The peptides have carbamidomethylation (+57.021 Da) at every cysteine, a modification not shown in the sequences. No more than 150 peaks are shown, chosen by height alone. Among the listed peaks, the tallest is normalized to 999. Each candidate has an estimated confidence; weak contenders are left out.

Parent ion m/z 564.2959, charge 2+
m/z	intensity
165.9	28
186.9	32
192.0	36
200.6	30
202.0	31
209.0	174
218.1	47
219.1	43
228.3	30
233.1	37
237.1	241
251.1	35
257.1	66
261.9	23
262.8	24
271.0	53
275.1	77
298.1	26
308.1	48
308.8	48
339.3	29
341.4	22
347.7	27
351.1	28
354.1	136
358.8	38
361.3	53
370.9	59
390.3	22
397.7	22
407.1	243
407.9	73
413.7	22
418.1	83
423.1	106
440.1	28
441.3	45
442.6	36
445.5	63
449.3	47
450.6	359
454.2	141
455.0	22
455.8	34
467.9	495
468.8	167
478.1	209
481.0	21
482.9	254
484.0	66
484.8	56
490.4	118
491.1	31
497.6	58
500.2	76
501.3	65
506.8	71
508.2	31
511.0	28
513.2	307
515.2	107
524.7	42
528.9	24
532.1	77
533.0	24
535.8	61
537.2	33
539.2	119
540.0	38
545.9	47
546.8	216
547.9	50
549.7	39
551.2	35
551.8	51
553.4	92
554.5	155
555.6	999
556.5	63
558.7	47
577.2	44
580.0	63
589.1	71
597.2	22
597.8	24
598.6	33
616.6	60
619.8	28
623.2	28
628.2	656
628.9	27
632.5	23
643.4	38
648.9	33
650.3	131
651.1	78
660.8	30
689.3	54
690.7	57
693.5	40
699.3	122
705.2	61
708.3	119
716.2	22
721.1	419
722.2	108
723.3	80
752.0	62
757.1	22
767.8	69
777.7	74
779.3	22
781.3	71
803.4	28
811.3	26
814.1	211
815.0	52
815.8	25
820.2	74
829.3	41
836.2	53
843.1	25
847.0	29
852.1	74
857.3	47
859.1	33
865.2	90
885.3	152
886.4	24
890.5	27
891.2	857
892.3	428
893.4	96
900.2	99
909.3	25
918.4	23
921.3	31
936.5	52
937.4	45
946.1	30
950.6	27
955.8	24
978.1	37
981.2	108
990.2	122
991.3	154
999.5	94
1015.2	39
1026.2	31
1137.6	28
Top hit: HVADQVAPYK 0.99
Modifications: none; Backbone bonds with an ion: 8 of 9; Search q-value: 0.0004; From protein: 4-coumarate--CoA ligase (KP509_36G025100, A0A8T2QBF9); Protein positions: 529-538; Taxon: Ceratopteris richardii
Explained peaks: 407.1 [y3], 478.1 [y4], 577.2 [y5], 705.2 [y6], 820.2 [y7], 891.2 [y8], 990.2 [y9], 237.1 [b2], 308.1 [b3], 423.1 [b4], 551.2 [b5], 650.3 [b6], 721.1 [b7], 981.2 [b9], 209.0 [a2], 722.2 [b7 isotope], 892.3 [y8 isotope]

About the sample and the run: Sampled organism(s): Ceratopteris richardii. The sample: run type: fraction series; material: frond extract; extract: native extract, size exclusion chromatography. Proteins were digested with trypsin. Data were collected on Orbitrap Fusion. Expect fragment mass errors of up to 0.5 m/z.